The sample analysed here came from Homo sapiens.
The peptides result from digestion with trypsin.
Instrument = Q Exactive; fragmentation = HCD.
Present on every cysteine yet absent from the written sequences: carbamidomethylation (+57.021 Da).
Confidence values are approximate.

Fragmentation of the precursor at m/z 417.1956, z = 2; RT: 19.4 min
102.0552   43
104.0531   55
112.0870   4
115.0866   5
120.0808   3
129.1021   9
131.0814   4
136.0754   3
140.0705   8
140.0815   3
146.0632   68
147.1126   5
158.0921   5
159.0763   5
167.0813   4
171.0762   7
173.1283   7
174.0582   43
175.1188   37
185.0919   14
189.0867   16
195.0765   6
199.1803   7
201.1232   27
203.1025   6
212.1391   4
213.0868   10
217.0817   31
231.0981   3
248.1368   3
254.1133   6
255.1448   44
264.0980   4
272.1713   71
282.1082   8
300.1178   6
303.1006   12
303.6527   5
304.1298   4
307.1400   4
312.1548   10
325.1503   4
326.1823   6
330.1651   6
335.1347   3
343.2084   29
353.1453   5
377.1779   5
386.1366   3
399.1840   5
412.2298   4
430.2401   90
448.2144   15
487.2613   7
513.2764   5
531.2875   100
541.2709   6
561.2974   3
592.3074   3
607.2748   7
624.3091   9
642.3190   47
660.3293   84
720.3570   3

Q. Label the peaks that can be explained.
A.
531.2875	y5
430.2401	y4
660.3293	y6
272.1713	y2
146.0632	a1
104.0531	imm M
642.3190	y6-18
255.1448	y2-17
102.0552	imm E
174.0582	b1
175.1188	y1
343.2084	y3
189.0867	internal TS
303.1006	b2
213.0868	internal ET-18
171.0762	internal TS-18
203.1025	internal ET-28
326.1823	y3-17
158.0921	y1-17
513.2764	y5-18
159.0763	internal SA
412.2298	y4-18
131.0814	internal SA-28
112.0870	imm R-17
231.0981	internal ET
386.1366	b3-18

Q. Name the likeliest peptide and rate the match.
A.
1) (ac)-METSAPR (confident, 99%)

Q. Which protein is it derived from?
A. FUN14 domain-containing protein 2 (FUNDC2, Q9BWH2), residues 1 to 7.

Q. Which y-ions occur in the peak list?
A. y1, y2, y3, y4, y5 and y6.